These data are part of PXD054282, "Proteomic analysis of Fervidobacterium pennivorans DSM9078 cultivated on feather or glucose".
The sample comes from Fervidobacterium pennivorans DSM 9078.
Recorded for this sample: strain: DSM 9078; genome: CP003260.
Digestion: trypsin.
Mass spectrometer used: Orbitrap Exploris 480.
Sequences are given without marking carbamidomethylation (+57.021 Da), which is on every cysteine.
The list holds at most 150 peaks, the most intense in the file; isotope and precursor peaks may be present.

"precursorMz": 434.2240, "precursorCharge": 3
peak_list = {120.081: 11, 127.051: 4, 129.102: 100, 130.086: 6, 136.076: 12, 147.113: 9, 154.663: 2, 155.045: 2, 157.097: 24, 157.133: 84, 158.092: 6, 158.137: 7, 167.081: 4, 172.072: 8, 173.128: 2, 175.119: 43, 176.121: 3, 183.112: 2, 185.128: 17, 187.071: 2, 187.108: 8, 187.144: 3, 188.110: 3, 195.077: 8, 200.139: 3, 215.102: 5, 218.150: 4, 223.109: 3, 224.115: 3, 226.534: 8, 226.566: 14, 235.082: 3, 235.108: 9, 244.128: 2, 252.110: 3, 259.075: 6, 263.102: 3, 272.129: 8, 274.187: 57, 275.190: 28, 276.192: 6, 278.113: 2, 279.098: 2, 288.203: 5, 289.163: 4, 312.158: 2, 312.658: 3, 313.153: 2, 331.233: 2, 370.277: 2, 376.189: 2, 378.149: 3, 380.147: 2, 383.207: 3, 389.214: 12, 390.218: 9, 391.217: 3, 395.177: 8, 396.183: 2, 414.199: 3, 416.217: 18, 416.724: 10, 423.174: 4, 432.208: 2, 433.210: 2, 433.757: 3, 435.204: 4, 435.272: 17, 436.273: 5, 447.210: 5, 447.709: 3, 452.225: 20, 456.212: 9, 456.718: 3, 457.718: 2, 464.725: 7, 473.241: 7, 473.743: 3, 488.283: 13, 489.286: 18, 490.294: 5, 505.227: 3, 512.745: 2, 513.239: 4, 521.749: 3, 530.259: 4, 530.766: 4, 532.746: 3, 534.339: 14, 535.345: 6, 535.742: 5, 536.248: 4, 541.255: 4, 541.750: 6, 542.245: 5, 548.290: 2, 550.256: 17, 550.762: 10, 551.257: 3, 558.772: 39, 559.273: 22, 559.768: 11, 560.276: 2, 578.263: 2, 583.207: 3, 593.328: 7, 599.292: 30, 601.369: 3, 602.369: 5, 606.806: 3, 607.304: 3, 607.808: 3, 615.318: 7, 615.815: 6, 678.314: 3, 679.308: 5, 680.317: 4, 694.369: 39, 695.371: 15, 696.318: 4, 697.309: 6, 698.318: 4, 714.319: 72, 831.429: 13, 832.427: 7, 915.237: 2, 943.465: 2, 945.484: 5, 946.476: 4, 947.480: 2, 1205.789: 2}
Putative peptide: ALGNNHCVFLR [very strong]
PTMs: only the fixed ones; Calculated mass: 1299.6506 Da; Backbone bonds with an ion: 9 of 10; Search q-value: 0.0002; Protein match: Ribulose-5-phosphate 4-epimerase-like epimerase or aldolase (Ferpe_0843, H9UBR6); Residues: 156-166; Measured neutral mass: 1299.650 Da; Order not shown by the fragments: V8-F9
Ions assigned: 157.133: a2; 175.119: y1; 694.369: y5; 558.772: y9(2+); 559.273: y9(2+) M+1; 452.225: b5-18; 416.217: y6(2+); 550.256: y9-17(2+); 185.128: b2; 695.371: y5 M+1; 534.339: y4; 831.429: y6; 120.081: F immonium; 550.762: y9-17(2+) M+1; 464.725: y7-17(2+); 615.318: y10(2+); 473.241: y7(2+); 158.137: a2 M+1; 832.427: y6 M+1; 615.815: y10(2+) M+1; 158.092: y1-17; 535.345: y4 M+1; 288.203: y2; 945.484: y7; 423.174: internal GNNH; 530.259: y8(2+); 530.766: y8(2+) M+1; 176.121: y1 M+1; 473.743: y7(2+) M+1; 521.749: y8-17(2+); 607.304: y10-17(2+) M+1; 606.806: y10-17(2+); 607.808: y10-17(2+) M+2
Apparently also in the isolation window: TSKDYTIVDVR/3 at m/z 432.90, with 274.187: y2; 389.214: y3; 432.208: b4; 488.283: y4; 601.369: y5; 696.318: b6